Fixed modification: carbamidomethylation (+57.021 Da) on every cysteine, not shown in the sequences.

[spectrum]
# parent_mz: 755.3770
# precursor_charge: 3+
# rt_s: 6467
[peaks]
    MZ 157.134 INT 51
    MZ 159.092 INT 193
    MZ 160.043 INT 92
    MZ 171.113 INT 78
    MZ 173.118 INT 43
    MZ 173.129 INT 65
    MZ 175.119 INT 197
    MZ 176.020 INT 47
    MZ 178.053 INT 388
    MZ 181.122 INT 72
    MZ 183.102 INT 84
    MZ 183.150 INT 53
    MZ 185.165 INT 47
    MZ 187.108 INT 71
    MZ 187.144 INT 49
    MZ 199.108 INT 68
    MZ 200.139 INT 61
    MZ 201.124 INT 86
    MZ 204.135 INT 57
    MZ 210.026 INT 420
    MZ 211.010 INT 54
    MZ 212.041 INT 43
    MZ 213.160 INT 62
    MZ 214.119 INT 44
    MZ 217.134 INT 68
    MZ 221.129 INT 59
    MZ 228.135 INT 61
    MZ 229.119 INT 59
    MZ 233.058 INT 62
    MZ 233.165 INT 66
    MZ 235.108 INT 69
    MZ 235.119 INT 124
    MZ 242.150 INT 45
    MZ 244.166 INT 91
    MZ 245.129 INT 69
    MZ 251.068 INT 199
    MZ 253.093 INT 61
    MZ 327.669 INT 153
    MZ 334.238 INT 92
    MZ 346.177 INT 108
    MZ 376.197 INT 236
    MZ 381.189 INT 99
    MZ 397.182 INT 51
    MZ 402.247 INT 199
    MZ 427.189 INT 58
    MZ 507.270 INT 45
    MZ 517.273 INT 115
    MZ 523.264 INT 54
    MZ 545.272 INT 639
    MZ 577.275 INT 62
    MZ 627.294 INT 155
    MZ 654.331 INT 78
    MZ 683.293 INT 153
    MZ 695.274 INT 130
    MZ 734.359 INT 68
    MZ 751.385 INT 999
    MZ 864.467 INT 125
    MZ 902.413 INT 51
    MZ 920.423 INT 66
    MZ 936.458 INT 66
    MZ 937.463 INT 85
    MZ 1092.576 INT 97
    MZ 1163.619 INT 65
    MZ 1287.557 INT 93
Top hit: TPFLM(ox)SGTSYADLLPHDVQR, 0.99
Elemental formula: C100H154N26O32S; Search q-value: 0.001; Precursor neutral mass: 2263.109 Da; Residues whose order the peaks leave open: T1-P2, L4-Y10, V18-Q19
Peak assignments: 171.113 a2, 175.119 y1, 199.108 b2, 327.669 y5(2+), 346.177 b3, 376.197 y6(2+), 402.247 y3, 517.273 y4, 577.275 internal-PHDVQ, 654.331 y5, 734.359 y6-17, 751.385 y6, 864.467 y7, 920.423 b9-18, 1092.576 y9, 1163.619 y10, 1287.557 b12

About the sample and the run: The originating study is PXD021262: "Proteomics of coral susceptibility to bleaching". Experimental condition: organism: Montipora capitata; material: coral tissue and skeletal matrix. The protein sample was treated with trypsin for digestion. MS2 spectra: HCD, acquired on Q Exactive.